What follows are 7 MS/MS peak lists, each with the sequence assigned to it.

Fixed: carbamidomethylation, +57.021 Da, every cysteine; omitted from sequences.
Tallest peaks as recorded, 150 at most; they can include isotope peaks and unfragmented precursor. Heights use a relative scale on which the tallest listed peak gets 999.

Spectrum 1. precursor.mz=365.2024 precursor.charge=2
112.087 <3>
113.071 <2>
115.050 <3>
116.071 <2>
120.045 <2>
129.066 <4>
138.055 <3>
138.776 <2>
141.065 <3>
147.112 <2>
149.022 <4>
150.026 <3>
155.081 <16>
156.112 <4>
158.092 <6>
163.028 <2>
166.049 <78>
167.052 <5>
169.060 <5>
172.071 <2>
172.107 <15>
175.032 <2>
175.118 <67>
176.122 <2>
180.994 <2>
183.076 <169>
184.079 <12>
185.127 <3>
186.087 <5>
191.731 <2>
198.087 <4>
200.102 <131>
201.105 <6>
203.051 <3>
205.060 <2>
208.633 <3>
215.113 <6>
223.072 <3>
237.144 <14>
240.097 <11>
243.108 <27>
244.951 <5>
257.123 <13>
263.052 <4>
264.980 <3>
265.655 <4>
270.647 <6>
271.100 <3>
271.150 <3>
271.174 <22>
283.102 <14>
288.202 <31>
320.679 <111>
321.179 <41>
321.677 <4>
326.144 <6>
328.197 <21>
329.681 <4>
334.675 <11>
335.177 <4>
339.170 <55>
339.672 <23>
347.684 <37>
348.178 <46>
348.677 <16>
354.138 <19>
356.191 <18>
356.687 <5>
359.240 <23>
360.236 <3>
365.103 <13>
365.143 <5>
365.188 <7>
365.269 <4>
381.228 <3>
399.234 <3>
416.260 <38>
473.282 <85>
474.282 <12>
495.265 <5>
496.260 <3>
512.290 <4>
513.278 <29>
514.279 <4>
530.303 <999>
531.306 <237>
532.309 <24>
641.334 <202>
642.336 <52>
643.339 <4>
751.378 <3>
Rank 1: AQGGGALR (99%)
Bonds covered: 7 of 7
Protein: Brain-specific serine protease 4 (PRSS22, Q9GZN4)
Measured neutral mass: 728.390 Da
Order not shown by the fragments: none
Peak assignments:
- 112.09: imm R-NH3
- 115.05: int. GG
- 129.07: int. GA
- 158.09: y1-NH3
- 172.07: int. GGG
- 172.11: a2
- 175.12: y1
- 176.12: y1 iso1
- 183.08: b2-NH3
- 184.08: b2-NH3 iso1
- 185.13: int. AL
- 186.09: int. QG
- 200.10: b2
- 201.11: b2 iso1
- 208.63: y4 2+
- 237.14: y5 2+
- 240.10: b3-NH3
- 243.11: int. QGG
- 257.12: b3
- 265.66: y6 2+
- 271.17: y2-NH3
- 288.20: y2
- 329.68: y7 2+
- 354.14: b5-NH3
- 356.69: p-NH3 2+
- 359.24: y3
- 399.23: y4-NH3
- 416.26: y4
- 473.28: y5
- 474.28: y5 iso1
- 513.28: y6-NH3
- 514.28: y6-NH3 iso1
- 530.30: y6
- 531.31: y6 iso1
- 532.31: y6 iso2
- 641.33: y7-NH3
- 642.34: y7-NH3 iso1
- 643.34: y7-NH3 iso2

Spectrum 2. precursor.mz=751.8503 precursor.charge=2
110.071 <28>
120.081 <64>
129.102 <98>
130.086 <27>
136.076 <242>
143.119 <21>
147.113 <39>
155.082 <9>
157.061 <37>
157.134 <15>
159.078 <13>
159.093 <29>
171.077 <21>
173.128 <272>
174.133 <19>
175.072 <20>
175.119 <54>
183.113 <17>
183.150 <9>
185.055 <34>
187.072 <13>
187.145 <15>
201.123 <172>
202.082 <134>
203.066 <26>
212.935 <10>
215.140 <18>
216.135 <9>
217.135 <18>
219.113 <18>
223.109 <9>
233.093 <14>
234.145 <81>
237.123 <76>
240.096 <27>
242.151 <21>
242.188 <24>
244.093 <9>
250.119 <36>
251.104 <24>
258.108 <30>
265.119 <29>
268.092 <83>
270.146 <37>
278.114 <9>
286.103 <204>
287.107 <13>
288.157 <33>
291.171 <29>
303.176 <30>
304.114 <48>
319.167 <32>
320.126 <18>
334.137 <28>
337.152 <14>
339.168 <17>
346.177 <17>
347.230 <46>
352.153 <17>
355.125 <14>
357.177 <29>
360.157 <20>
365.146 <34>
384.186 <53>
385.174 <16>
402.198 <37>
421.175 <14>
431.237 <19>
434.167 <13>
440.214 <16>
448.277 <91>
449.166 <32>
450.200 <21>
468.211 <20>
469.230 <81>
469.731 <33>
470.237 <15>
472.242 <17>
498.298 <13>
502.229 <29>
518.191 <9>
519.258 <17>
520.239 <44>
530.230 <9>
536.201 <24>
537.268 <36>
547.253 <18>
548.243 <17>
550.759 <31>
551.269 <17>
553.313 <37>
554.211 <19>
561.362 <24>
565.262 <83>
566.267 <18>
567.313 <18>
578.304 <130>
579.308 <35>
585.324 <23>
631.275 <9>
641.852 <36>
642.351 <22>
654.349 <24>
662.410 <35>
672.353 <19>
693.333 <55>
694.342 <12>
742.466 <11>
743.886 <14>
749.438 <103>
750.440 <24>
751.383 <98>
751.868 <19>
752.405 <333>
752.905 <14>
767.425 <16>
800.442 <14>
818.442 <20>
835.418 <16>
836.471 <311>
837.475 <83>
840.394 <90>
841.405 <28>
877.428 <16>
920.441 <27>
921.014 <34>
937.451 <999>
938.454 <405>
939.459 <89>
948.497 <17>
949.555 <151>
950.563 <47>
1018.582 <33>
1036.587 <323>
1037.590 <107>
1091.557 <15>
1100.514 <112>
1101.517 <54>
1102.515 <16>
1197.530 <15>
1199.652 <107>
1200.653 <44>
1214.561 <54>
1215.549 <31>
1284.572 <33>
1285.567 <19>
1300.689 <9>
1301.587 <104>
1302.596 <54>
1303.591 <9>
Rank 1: SLSNYPFDFQGAR isolated at M+1 (90%)
Bonds covered: 10 of 12
Protein: Ectonucleoside triphosphate diphosphohydrolase 1 (ENTPD1, P49961)
Measured neutral mass: 1501.686 Da (M+1 peak)
Order not shown by the fragments: S1-L2, G11-A12
Peak assignments:
- 120.08: imm F
- 136.08: imm Y
- 173.13: a2
- 174.13: a2 iso1
- 175.12: y1
- 183.11: b2-H2O
- 201.12: b2
- 202.08: int. SN
- 250.12: int. NY-CO
- 270.15: b3-H2O
- 278.11: int. NY
- 288.16: b3
- 303.18: y3
- 360.16: int. PFD
- 365.15: int. SNY
- 384.19: b4-H2O
- 385.17: b4-NH3
- 402.20: b4
- 431.24: y4
- 469.23: y8 2+
- 469.73: y8 2+ iso1
- 470.24: y8 2+ iso2
- 537.27: a5
- 547.25: b5-H2O
- 550.76: y9 2+
- 565.26: b5
- 566.27: b5 iso1
- 578.30: y5
- 579.31: y5 iso1
- 693.33: y6
- 694.34: y6 iso1
- 840.39: y7
- 841.41: y7 iso1
- 937.45: y8
- 938.45: y8 iso1
- 939.46: y8 iso2
- 1100.51: y9
- 1101.52: y9 iso1
- 1102.52: y9 iso2
- 1197.53: y10-NH3
- 1214.56: y10
- 1284.57: y11-NH3
- 1285.57: y11-NH3 iso1
- 1301.59: y11
- 1302.60: y11 iso1
- 1303.59: y11 iso2

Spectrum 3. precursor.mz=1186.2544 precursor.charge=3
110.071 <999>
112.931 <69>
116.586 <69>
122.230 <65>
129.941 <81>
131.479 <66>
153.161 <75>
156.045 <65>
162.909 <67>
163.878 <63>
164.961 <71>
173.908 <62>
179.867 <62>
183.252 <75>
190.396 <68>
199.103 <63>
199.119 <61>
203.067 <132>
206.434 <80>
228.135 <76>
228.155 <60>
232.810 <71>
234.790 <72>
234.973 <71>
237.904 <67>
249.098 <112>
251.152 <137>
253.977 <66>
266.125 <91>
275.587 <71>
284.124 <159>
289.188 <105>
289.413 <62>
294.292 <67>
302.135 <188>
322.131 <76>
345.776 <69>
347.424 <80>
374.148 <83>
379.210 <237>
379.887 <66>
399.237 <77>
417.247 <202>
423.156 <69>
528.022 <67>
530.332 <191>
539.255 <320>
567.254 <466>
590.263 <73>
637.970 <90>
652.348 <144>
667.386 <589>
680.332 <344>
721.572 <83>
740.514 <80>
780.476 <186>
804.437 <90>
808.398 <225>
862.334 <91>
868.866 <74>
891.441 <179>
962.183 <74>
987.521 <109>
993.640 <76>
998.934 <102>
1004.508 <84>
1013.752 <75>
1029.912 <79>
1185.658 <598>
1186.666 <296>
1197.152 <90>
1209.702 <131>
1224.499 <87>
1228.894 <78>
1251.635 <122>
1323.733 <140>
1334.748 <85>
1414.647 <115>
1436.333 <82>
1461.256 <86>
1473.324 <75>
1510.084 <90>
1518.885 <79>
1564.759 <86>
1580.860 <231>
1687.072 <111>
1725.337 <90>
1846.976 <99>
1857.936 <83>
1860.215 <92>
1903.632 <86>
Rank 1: DSVQHLQTLTQSGADQHEAWNQTTVIHLQAAK isolated at M+1 (85%); something else (15%)
Bonds covered: 15 of 31
Protein: Peroxisomal acyl-coenzyme A oxidase 2 (ACOX2, Q99424)
Measured neutral mass: 3555.741 Da (M+1 peak)
Order not shown by the fragments: D1-S2, Q4-H5, T8-Q11, S12-Q16, H17-E18, A19-W20, Q22-V25, A30-K32
Peak assignments:
- 110.07: imm H
- 203.07: b2
- 228.14: int. VQ
- 251.15: int. HL
- 266.13: int. QH
- 284.12: b3-H2O
- 289.19: y3
- 302.14: b3
- 379.21: int. QHL
- 399.24: y4-H2O
- 417.25: y4
- 530.33: y5
- 539.26: a5
- 567.25: b5
- 652.35: a6
- 667.39: y6
- 680.33: b6
- 780.48: y7
- 808.40: b7
- 891.44: b8-H2O
- 1209.70: y11
- 1251.64: b11
- 1323.73: y12
- 1580.86: y14
- 1846.98: y16

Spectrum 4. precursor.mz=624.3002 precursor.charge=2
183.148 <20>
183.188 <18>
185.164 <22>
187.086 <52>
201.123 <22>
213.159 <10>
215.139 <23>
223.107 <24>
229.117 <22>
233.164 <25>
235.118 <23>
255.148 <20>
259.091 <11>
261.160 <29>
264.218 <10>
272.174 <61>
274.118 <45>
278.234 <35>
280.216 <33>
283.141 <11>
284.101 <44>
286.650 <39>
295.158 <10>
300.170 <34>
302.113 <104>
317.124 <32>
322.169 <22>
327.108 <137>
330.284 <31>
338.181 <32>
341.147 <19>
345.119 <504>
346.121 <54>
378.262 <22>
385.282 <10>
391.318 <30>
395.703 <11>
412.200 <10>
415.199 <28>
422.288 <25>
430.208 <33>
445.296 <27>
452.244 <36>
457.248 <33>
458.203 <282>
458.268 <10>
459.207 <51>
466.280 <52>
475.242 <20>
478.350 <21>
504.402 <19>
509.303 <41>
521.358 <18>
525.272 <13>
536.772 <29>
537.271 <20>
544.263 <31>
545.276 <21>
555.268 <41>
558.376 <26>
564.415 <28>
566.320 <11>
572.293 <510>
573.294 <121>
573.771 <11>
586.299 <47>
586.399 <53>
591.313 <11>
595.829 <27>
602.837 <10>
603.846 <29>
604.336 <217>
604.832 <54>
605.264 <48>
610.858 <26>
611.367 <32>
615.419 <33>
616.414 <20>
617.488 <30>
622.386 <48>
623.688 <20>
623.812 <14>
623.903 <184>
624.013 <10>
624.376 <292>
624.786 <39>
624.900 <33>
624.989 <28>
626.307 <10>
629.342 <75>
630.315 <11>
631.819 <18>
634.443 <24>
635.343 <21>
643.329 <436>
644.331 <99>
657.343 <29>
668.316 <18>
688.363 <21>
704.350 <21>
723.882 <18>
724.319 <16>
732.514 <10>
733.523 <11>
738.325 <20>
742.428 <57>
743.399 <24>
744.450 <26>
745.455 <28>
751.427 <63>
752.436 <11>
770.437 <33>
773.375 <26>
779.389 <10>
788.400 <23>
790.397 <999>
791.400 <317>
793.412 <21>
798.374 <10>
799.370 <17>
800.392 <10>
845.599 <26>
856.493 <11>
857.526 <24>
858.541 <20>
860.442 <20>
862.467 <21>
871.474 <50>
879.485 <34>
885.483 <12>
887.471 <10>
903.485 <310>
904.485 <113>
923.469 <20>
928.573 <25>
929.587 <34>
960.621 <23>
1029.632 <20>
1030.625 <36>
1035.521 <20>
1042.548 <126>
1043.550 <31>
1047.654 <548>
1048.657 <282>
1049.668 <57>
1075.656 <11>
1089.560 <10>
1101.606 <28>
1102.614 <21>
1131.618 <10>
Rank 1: [Carbamyl]-DWLFAPHYR (99%)
Bonds covered: 7 of 8
Protein: 26S proteasome non-ATPase regulatory subunit 6 (PSMD6, Q15008)
Measured neutral mass: 1246.586 Da
Order not shown by the fragments: Y8-R9
Peak assignments:
- 233.16: int. LF-CO
- 235.12: int. PH
- 261.16: int. LF
- 272.17: int. WL-CO
- 286.65: y4 2+
- 300.17: int. WL
- 317.12: a2
- 322.17: y5 2+
- 327.11: b2-H2O
- 338.18: y2
- 345.12: b2
- 346.12: b2 iso1
- 395.70: y6 2+
- 430.21: a3
- 452.24: y7 2+
- 458.20: b3
- 459.21: b3 iso1
- 475.24: y3
- 536.77: y8-NH3 2+
- 537.27: y8-NH3 2+ iso1
- 555.27: y4-NH3
- 572.29: y4
- 573.29: y4 iso1
- 605.26: b4
- 626.31: y5-NH3
- 643.33: y5
- 644.33: y5 iso1
- 790.40: y6
- 791.40: y6 iso1
- 903.49: y7
- 904.49: y7 iso1
- 1089.56: y8

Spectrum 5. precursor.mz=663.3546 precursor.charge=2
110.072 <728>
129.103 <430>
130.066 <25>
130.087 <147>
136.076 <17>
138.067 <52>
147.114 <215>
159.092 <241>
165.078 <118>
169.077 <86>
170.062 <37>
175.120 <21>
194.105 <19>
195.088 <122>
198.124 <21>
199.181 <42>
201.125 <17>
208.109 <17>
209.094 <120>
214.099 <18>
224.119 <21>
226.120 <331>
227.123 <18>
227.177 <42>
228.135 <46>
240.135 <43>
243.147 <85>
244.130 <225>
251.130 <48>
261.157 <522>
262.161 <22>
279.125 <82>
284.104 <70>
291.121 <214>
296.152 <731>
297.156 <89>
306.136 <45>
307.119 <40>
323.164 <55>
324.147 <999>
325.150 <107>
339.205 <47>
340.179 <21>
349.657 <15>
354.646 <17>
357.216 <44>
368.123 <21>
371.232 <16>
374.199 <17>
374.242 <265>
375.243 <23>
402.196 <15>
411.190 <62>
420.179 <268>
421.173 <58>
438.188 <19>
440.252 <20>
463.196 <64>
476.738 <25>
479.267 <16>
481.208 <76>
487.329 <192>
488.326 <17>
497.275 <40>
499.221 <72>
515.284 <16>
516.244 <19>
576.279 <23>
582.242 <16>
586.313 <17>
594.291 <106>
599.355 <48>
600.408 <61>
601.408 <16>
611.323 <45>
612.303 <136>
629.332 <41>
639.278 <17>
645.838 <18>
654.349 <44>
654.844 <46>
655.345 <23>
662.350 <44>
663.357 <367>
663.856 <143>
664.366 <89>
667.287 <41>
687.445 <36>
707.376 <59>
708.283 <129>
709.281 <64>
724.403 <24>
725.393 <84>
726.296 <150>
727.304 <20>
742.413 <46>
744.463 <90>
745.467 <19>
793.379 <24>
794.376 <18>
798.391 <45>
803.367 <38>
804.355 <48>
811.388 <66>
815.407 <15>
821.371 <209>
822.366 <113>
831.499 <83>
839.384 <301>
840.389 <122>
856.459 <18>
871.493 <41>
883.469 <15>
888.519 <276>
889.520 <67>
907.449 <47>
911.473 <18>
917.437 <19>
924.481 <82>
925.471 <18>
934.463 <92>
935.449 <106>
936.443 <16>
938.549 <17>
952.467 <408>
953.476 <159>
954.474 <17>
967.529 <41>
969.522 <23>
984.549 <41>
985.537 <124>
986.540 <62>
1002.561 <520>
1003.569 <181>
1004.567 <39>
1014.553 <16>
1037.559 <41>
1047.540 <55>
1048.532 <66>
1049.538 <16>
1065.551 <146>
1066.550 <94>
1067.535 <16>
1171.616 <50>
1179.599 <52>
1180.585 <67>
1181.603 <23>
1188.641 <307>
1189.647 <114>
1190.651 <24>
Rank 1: HWNGSGSLLLNK (99%)
Bonds covered: 11 of 11
Protein: Leucine-rich repeat-containing protein 36 (LRRC36, Q1X8D7)
Measured neutral mass: 1324.695 Da
Order not shown by the fragments: none
Peak assignments:
- 110.07: imm H
- 129.10: y1-H2O
- 130.09: y1-NH3
- 147.11: y1
- 159.09: imm W
- 199.18: int. LL-CO
- 201.13: int. SL
- 227.18: int. LL
- 228.14: int. LN
- 243.15: y2-H2O
- 244.13: y2-NH3
- 261.16: y2
- 262.16: y2 iso1
- 296.15: a2
- 297.16: a2 iso1
- 306.14: b2-H2O
- 324.15: b2
- 325.15: b2 iso1
- 354.65: b7-H2O 2+
- 357.22: y3-NH3
- 371.23: int. GSLL
- 374.24: y3
- 375.24: y3 iso1
- 411.19: b8-H2O 2+
- 420.18: b3-H2O
- 438.19: b3
- 476.74: b9 2+
- 487.33: y4
- 582.24: b5
- 586.31: y11-NH3 2+
- 600.41: y5
- 601.41: y5 iso1
- 654.35: p-H2O 2+
- 654.84: p-NH3 2+
- 655.35: p-NH3 2+ iso1
- 663.36: p 2+
- 663.86: p 2+ iso1
- 687.45: y6
- 708.28: b7-H2O
- 709.28: b7-H2O iso1
- 726.30: b7
- 727.30: b7 iso1
- 744.46: y7
- 745.47: y7 iso1
- 811.39: a8
- 821.37: b8-H2O
- 831.50: y8
- 839.38: b8
- 840.39: b8 iso1
- 871.49: y9-NH3
- 888.52: y9
- 889.52: y9 iso1
- 934.46: b9-H2O
- 935.45: b9-NH3
- 952.47: b9
- 953.48: b9 iso1
- 954.47: b9 iso2
- 984.55: y10-H2O
- 985.54: y10-NH3
- 986.54: y10-NH3 iso1
- 1002.56: y10
- 1003.57: y10 iso1
- 1004.57: y10 iso2
- 1037.56: a10
- 1047.54: b10-H2O
- 1048.53: b10-NH3
- 1049.54: b10-NH3 iso1
- 1065.55: b10
- 1066.55: b10 iso1
- 1171.62: y11-NH3
- 1179.60: b11
- 1188.64: y11
- 1189.65: y11 iso1
- 1190.65: y11 iso2

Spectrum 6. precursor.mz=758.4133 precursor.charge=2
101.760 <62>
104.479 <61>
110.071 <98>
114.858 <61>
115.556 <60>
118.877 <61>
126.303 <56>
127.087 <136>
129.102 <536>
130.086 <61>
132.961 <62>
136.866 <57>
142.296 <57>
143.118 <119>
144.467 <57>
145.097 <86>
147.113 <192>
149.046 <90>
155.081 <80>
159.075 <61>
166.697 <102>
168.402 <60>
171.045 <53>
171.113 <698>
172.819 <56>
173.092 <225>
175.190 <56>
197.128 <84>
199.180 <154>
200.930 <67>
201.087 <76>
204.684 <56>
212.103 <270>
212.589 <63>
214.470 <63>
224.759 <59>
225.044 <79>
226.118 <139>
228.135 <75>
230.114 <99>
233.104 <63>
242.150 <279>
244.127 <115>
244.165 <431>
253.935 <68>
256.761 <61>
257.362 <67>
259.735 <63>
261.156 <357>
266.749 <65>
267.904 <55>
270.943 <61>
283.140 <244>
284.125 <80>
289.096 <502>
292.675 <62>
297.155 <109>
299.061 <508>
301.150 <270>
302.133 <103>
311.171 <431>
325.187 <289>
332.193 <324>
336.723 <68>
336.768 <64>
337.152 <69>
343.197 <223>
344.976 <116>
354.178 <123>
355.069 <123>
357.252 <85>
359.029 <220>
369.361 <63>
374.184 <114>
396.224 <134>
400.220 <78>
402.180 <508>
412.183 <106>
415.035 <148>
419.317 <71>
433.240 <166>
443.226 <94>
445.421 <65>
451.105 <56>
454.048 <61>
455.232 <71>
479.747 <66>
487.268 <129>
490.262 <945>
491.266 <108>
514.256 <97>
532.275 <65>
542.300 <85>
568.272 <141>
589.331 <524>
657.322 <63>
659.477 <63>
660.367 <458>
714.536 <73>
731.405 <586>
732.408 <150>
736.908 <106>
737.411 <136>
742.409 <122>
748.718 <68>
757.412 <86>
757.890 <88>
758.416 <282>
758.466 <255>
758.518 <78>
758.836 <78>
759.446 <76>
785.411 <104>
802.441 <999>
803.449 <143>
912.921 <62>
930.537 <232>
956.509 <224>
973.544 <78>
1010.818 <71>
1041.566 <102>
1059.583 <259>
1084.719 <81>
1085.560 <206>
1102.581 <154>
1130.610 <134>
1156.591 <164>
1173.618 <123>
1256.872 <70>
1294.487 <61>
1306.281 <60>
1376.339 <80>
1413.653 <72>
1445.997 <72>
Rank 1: LGATAEK[Carbamyl]AAAVGTANK (99%)
Bonds covered: 14 of 15
Protein: Vinculin (VCL, P18206)
Measured neutral mass: 1514.812 Da
Order not shown by the fragments: L1-G2
Peak assignments:
- 129.10: y1-H2O
- 130.09: y1-NH3
- 143.12: a2
- 145.10: int. AT-CO
- 147.11: y1
- 155.08: int. AT-H2O
- 159.08: int. GT
- 171.11: b2
- 173.09: int. AT
- 201.09: int. AE
- 212.10: int. GAT-H2O
- 228.14: int. AVG
- 230.11: int. GAT
- 242.15: b3
- 244.13: y2-NH3
- 261.16: y2
- 283.14: int. EK[Carbamyl]-H2O
- 284.13: int. TAE-H2O
- 301.15: int. EK[Carbamyl]
- 302.13: int. TAE
- 325.19: b4-H2O
- 332.19: y3
- 343.20: b4
- 396.22: b5-H2O
- 433.24: y4
- 443.23: int. AEK[Carbamyl]A
- 490.26: y5
- 491.27: y5 iso1
- 589.33: y6
- 660.37: y7
- 731.41: y8
- 732.41: y8 iso1
- 785.41: b8
- 802.44: y9
- 803.45: y9 iso1
- 956.51: y10-NH3
- 973.54: y10
- 1085.56: y11-NH3
- 1102.58: y11
- 1156.59: y12-NH3
- 1173.62: y12

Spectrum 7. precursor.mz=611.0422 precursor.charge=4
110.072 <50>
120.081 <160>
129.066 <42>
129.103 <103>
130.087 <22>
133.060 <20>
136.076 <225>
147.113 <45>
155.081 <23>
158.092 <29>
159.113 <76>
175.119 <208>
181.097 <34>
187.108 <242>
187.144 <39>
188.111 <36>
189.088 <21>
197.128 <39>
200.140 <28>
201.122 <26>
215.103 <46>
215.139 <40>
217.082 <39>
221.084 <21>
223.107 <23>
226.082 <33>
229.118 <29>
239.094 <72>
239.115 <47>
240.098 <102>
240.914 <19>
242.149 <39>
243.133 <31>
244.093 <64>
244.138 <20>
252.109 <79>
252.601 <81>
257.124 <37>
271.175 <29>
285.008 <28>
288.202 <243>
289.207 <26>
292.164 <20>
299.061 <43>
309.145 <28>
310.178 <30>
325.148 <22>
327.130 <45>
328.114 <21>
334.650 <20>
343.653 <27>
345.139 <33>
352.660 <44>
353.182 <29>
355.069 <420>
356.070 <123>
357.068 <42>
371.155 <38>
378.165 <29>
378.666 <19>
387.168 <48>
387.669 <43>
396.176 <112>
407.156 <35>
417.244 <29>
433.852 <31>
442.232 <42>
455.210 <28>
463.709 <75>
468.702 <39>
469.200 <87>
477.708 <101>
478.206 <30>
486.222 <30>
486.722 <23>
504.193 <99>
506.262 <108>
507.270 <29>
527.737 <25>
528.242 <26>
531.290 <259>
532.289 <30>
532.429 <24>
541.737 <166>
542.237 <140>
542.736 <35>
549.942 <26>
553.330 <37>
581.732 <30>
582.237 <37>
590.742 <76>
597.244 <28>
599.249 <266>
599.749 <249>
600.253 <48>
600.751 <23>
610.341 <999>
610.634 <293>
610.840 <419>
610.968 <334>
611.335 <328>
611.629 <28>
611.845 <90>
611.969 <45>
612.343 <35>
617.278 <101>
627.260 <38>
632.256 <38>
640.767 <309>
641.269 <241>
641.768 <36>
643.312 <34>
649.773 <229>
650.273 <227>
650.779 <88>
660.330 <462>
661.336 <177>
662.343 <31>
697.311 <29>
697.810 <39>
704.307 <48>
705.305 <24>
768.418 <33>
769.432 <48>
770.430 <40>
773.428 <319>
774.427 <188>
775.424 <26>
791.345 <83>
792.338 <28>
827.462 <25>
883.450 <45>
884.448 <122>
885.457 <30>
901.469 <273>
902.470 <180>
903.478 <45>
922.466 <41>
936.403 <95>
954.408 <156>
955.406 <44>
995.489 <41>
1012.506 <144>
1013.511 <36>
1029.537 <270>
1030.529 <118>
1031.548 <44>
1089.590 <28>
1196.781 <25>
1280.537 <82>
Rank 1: HNHDLSSYQDTIQQLENELR isolated at M+1 (90%)
Bonds covered: 16 of 19
Protein: Neurofilament medium polypeptide (NEFM, P07197)
Measured neutral mass: 2440.140 Da (M+1 peak)
Order not shown by the fragments: H1-N2, H3-D4, Q14-L15
Peak assignments:
- 110.07: imm H
- 136.08: imm Y
- 158.09: y1-NH3
- 175.12: y1
- 187.14: int. TI-CO
- 189.09: int. DT-CO
- 197.13: int. TI-H2O
- 201.12: int. LS
- 215.14: int. TI
- 217.08: int. DT
- 229.12: int. DL
- 242.15: int. IQ
- 243.13: int. LE
- 244.09: int. QD
- 252.11: b2
- 252.60: b4 2+
- 257.12: int. QQ
- 271.18: y2-NH3
- 288.20: y2
- 289.21: y2 iso1
- 309.15: b5 2+
- 327.13: int. QDT-H2O
- 343.65: b6-H2O 2+
- 345.14: int. QDT
- 352.66: b6 2+
- 371.16: b3-H2O
- 387.17: b7-H2O 2+
- 387.67: b7-H2O 2+ iso1
- 396.18: b7 2+
- 407.16: int. YQD
- 417.24: y3
- 442.23: y7-H2O 2+
- 468.70: b8-H2O 2+
- 469.20: b8-NH3 2+
- 477.71: b8 2+
- 478.21: b8 2+ iso1
- 486.22: int. LENE
- 504.19: b4
- 506.26: y8-H2O 2+
- 531.29: y4
- 532.29: y4 iso1
- 541.74: b9 2+
- 542.24: b9 2+ iso1
- 542.74: b9 2+ iso2
- 590.74: b10-NH3 2+
- 599.25: b10 2+
- 599.75: b10 2+ iso1
- 600.25: b10 2+ iso2
- 600.75: b10 2+ iso3
- 617.28: b5
- 640.77: b11-H2O 2+
- 641.27: b11-H2O 2+ iso1
- 641.77: b11-H2O 2+ iso2
- 643.31: y5-NH3
- 649.77: b11 2+
- 650.27: b11 2+ iso1
- 650.78: b11 2+ iso2
- 660.33: y5
- 661.34: y5 iso1
- 662.34: y5 iso2
- 697.31: b12-H2O 2+
- 697.81: b12-NH3 2+
- 704.31: b6
- 705.31: b6 iso1
- 791.35: b7
- 884.45: y7-NH3
- 885.46: y7-NH3 iso1
- 901.47: y7
- 902.47: y7 iso1
- 903.48: y7 iso2
- 936.40: b8-H2O
- 954.41: b8
- 955.41: b8 iso1
- 1012.51: y8-NH3
- 1013.51: y8-NH3 iso1
- 1029.54: y8
- 1280.54: b11-H2O

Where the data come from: The sample comes from Homo sapiens. Proteins were digested with trypsin. Ion dissociation was performed by HCD.